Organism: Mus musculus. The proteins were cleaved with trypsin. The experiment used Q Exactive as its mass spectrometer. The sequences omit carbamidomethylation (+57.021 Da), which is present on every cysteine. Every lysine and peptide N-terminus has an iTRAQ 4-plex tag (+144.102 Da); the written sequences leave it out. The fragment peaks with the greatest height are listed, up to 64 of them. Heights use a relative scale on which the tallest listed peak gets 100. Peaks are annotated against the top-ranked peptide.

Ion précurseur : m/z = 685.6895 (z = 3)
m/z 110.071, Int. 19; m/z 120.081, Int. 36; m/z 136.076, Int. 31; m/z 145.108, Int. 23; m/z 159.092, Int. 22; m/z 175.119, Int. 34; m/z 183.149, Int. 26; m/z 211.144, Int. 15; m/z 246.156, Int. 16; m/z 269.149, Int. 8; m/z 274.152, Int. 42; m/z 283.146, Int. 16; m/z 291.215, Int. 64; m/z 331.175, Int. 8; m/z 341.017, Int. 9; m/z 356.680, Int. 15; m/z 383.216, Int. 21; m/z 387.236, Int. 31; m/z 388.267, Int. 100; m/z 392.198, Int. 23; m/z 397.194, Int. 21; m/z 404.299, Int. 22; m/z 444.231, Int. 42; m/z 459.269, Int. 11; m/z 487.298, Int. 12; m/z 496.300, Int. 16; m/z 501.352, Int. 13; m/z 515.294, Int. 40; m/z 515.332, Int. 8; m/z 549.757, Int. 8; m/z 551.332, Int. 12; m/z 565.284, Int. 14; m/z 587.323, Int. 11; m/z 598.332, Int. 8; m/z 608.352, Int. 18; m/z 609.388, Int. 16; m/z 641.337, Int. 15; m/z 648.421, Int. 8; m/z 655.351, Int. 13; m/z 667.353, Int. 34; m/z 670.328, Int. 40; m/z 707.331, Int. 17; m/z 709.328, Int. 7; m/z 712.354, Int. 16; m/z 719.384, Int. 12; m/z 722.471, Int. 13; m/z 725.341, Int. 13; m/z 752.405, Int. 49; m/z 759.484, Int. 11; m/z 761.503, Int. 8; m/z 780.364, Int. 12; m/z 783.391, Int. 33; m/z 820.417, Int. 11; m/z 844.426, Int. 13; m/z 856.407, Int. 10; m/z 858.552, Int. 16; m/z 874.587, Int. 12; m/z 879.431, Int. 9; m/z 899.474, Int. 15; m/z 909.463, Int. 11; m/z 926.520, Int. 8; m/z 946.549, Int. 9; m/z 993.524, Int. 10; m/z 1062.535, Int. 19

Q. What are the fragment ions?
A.
- immonium H, 110.071
- immonium F, 120.081
- immonium Y, 136.076
- tag ion, 145.108
- y1, 175.119
- b4++, 283.146
- b5++, 356.680
- b6++, 392.198
- b2, 397.194
- b4, 565.284
- y5, 655.351
- b5, 712.354
- y6, 752.405
- b6, 783.391
- y7, 899.474
- b8, 993.524
- y8, 1062.535

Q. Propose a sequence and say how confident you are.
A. DHPAFAPLYFPTELHR
Confidence: near certain
Other possibilities: n/a

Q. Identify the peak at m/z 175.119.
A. The ion observed at m/z 175.119 is y1. It represents the last residue (R), charge 1+.

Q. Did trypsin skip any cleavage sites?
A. None.

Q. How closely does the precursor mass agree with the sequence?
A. The m/z should be 685.6905 in theory, so the error is -1.4 ppm.